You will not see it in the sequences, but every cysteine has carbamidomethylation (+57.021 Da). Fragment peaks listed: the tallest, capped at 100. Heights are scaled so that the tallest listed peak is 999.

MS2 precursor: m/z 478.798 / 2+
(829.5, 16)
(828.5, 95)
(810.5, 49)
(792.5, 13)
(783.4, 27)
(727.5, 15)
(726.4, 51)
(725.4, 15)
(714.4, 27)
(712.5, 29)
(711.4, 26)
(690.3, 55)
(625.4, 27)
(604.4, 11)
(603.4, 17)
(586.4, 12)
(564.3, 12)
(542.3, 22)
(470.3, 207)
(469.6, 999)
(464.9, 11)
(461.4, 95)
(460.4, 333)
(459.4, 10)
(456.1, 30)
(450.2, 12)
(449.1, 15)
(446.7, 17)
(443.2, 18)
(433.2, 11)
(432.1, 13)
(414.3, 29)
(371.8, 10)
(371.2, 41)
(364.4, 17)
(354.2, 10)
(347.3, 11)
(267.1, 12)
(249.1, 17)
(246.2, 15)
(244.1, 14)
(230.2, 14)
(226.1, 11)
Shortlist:
#1 KNQIQVVK [98%]
Modified residues: none
Formula: C42H77N13O12
Bonds covered: 5 of 7
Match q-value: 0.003
Observed mass: 955.581 Da
Residues the ladder does not order: I4-V6
Explained peaks: 714.4 y6, 828.5 y7, 371.2 b3, 711.4 b6, 810.5 b7, 469.6 precursor-H2O++, 829.5 y7 13C

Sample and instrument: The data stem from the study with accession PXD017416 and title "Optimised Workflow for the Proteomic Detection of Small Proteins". Sample from Bacillus subtilis subsp. subtilis str. 168. Experimental condition: strain: 168 trp+; material: cells; extract: trypsin digest; method: LTQ Orbitrap Elite, CID. For digestion, trypsin was used. The technique used to fragment the peptides was CID. The fragment scans are low resolution (about ±0.5 m/z).